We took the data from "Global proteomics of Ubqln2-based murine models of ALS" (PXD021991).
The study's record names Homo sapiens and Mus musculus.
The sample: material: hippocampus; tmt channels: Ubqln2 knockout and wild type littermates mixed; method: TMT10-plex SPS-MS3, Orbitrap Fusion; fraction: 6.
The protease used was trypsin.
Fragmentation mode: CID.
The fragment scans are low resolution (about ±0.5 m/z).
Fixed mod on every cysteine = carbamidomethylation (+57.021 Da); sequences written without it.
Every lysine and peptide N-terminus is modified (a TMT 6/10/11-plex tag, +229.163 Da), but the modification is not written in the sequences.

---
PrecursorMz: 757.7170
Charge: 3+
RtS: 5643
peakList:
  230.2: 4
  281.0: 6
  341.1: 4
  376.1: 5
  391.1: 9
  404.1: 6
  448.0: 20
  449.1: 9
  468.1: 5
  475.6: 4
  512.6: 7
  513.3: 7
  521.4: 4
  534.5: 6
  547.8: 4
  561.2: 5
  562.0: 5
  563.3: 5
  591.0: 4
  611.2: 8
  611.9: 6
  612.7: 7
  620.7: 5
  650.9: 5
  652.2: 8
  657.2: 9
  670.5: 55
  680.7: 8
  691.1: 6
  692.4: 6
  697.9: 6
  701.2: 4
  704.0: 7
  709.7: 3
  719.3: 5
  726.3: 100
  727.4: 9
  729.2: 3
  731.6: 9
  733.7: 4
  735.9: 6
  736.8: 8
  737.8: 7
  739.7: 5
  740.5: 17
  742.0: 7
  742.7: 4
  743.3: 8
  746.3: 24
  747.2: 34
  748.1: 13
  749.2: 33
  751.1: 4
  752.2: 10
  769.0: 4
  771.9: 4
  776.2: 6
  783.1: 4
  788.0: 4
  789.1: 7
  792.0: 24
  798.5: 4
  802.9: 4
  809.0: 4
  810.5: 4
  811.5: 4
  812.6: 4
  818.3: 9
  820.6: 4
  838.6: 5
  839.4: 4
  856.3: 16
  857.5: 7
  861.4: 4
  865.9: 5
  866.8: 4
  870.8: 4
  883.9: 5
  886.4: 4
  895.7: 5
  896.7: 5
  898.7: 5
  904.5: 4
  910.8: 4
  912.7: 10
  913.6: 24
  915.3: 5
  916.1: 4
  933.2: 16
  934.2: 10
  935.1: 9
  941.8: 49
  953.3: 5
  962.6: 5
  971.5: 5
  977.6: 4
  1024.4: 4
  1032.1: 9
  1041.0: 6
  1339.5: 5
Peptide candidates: {"SSPPPLSGASEVDAGELGSER": 0.99}
Calculated monoisotopic mass: 2270.1229 Da; Share of listed intensity explained: 19%; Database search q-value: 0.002; From protein: Protein C-mannosyl-transferase DPY19L1 (Dpy19l1, A6X919); Observed mass: 2270.129 Da; Order not shown by the fragments: S1-S2, P3-E11, G15-E16, S19-R21
Fragment ions:
a2 376.1
y3 391.1
b2 404.1
y4 448.0
y5 561.2
b11-H2O 2+ 611.2
y7-H2O 729.2
y7 747.2
y7 13C 748.1
y8 818.3
b16 2+ 856.3
b17 2+ 912.7
y9-H2O 915.3
y9 933.2
y9 13C 934.2
y10 1032.1